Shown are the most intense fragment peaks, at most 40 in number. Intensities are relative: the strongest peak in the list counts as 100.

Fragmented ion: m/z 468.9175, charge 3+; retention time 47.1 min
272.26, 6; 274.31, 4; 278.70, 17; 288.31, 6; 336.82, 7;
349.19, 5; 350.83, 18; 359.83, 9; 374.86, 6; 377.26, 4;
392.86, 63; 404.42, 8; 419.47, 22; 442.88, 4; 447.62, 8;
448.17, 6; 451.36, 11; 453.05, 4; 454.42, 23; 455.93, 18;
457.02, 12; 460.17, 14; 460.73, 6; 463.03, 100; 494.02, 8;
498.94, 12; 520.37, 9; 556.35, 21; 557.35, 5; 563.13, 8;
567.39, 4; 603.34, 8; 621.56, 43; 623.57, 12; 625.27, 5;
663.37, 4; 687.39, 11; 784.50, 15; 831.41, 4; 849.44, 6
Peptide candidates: {"[TMTpro]-SAGTPMHFPR": "99%"}
Calculated monoisotopic mass: 1403.7304 Da | Explained intensity: 66% | Bond coverage: 6 of 9 | Protein: Retinal guanylyl cyclase 1 (Gucy2e, P52785) | Position in protein: 432-441 | Protein's organism: Mus musculus | Neutral mass: 1403.731 Da
What each peak is:
  272.26 y2
  278.70 y4++
  350.83 b5-H2O++
  359.83 b5++
  392.86 y6++
  419.47 y3
  463.03 p-H2O+++
  494.02 b7++
  520.37 b3
  556.35 y4
  557.35 y4 isotope
  567.39 b8++
  603.34 b4-H2O
  621.56 b4
  687.39 y5
  784.50 y6
  831.41 b6-H2O
  849.44 b6

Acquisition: Organism of origin: Mus musculus. Recorded for this sample: material: retina; mixed conditions: nine mouse strains at 4, 12 and 18 months, both sexes, plus pooled carrier channel. The proteins were cleaved with trypsin. Mass spectrometer: Orbitrap Eclipse. Fragmentation method: CID. Low-resolution MS/MS; allow 0.5 m/z on fragment masses.